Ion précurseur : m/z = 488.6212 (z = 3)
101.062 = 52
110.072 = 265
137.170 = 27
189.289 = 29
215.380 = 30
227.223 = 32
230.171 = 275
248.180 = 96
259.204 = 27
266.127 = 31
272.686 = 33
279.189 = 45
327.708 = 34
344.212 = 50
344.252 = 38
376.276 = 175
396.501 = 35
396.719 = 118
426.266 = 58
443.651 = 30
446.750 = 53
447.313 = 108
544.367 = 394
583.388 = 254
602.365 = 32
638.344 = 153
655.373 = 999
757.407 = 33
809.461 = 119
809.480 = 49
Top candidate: [+229.1629]-RGPDHQPAK[+229.1629] (confidence 0.99)
Calculated monoisotopic mass: 1462.8410 Da | Error: +0.5 ppm | Matched intensity: 72% | Protein match: Zinc finger CCCH-type antiviral protein 1 (ZC3HAV1, Q7Z2W4) | Precursor neutral mass: 1462.842 Da
Annotation:
imm H 110.072
whole tag 230.171
HQ internal 266.127
y3^2 272.686
y1 376.276
b5^2 396.719
b2-17 426.266
y2 447.313
y3 544.367
b4-17 638.344
b4 655.373
y5 809.480

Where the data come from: The analysed material came from Homo sapiens. Proteins were subjected to digestion with trypsin. Spectra from Q Exactive.